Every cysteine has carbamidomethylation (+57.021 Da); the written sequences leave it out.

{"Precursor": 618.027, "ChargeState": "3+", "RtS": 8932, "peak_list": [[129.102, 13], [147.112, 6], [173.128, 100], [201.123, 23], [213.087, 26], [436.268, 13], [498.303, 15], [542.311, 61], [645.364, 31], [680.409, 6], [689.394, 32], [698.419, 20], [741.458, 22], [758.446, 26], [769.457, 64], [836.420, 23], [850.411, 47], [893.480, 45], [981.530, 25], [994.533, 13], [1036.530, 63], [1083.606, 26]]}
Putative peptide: RLLDLSAPDIIVRNEK
Probability correct: 90%
Chemical formula: C81H142N24O25
Theoretical neutral mass: 1851.0578 Da
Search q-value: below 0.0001
Protein match: DNA-directed RNA polymerase subunit beta' (rpoC, Q88QP1)
Location: 281-296
Precursor neutral mass: 1851.059 Da
Fragment ions:
129.102 y1-18
147.112 y1
173.128 internal LS-28
201.123 internal LS
213.087 internal PD
436.268 y7^2
498.303 b4
542.311 y9^2
645.364 y5
680.409 b6-18
698.419 b6
741.458 a7
758.446 y6
769.457 b7
981.530 b9
1083.606 y9

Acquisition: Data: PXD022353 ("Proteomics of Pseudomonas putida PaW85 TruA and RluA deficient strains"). Sample source (organism): Pseudomonas putida KT2440. The proteins had been digested by trypsin. Spectrometer: LTQ Orbitrap XL.